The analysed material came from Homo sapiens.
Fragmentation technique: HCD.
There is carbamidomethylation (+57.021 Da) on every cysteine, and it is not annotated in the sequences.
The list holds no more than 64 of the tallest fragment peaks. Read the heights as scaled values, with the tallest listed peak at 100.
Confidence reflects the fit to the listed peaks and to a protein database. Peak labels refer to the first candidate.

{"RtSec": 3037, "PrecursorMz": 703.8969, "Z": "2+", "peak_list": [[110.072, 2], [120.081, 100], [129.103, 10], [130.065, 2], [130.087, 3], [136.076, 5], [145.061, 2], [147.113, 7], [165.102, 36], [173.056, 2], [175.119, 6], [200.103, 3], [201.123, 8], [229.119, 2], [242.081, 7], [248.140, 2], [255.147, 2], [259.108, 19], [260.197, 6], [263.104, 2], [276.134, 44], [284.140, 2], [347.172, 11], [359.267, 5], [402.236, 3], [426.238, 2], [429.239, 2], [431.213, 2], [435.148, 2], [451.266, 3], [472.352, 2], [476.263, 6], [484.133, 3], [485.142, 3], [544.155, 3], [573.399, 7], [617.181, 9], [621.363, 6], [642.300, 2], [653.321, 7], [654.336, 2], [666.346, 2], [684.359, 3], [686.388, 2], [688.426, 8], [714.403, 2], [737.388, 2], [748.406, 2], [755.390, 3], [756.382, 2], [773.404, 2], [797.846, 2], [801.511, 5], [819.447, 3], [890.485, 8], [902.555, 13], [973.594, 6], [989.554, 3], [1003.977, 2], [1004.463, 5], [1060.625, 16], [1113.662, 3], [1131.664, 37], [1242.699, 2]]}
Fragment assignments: 147.113 is y1, 260.197 is y2, 359.267 is y3, 472.352 is y4, 573.399 is y5, 688.426 is y6, 801.511 is y7, 902.555 is y8, 973.594 is y9, 1060.625 is y10, 1131.664 is y11, 276.134 is b2, 347.172 is b3, 129.103 is y1-H2O, 130.087 is y1-NH3, 1113.662 is y11-H2O, 1242.699 is y12-NH3, 621.363 is y12-H2O^2+, 259.108 is b2-NH3, 248.140 is a2, 200.103 is internal QA, 201.123 is internal LD-CO, 229.119 is internal LD, 429.239 is internal DTLV, 431.213 is internal TLDT, 120.081 is imm. F
Suggested sequence: FQASATLDTLVLK
Estimated confidence: 99%
Elemental formula: C64H107N15O20
Calculated monoisotopic mass: 1405.7817 Da
Bond coverage: 11 of 12
Protein: Leucine-rich alpha-2-glycoprotein (LRG1, P02750)
Protein positions: 136-148
Species: Homo sapiens
Precursor neutral mass: 1405.779 Da
Order not fixed by the main ion series: F1-Q2